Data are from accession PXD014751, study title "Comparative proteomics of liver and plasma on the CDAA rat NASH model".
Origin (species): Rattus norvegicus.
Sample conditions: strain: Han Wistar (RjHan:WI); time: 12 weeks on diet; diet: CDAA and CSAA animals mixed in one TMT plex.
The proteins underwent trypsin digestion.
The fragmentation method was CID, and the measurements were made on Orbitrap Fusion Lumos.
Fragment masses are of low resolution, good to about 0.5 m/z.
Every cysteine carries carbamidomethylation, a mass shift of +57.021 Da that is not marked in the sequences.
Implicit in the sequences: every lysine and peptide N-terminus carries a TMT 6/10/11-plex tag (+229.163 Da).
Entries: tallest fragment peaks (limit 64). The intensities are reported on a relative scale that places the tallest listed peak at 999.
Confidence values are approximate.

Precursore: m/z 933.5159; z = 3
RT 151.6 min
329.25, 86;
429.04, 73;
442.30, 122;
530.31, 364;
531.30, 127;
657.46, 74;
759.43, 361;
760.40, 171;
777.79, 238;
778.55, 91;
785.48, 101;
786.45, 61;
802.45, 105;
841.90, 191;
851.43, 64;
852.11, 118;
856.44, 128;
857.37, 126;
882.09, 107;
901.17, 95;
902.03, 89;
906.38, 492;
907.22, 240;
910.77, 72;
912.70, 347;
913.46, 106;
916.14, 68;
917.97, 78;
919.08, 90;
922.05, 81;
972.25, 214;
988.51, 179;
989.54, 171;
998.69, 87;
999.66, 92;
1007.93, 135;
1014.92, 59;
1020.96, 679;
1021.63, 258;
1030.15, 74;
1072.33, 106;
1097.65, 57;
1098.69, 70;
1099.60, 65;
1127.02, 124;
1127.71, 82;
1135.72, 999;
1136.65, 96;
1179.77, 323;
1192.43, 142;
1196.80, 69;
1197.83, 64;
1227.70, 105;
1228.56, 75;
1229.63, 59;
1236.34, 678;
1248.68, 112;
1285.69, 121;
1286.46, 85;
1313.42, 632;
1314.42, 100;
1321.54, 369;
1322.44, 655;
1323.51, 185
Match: VLSQQAAAVVKQEGGDNDLIER - 99%
PTMs: only the fixed ones; Protein match: Adenylosuccinate lyase (Adsl, A6HSY1); Species: Rattus norvegicus; Measured neutral mass: 2797.526 Da; Residues the ladder does not order: G14-D16, N17-D18, E21-R22
Explained peaks: 329.25 b1 | 442.30 b2 | 530.31 y4 | 531.30 y4 13C | 657.46 b4 | 759.43 y6 | 760.40 y6 13C | 777.79 b11++ | 785.48 b5 | 786.45 b5 13C | 841.90 b12++ | 851.43 y13++ | 856.44 b6 or y7-H2O | 901.17 y14++ | 906.38 b13++ | 972.25 y16++ | 988.51 y9 | 998.69 b8 or y17-H2O++ | 1007.93 y17++ | 1020.96 b16++ | 1097.65 b9 | 1135.72 y19++ | 1196.80 b10 | 1197.83 b10 13C | 1248.68 b20++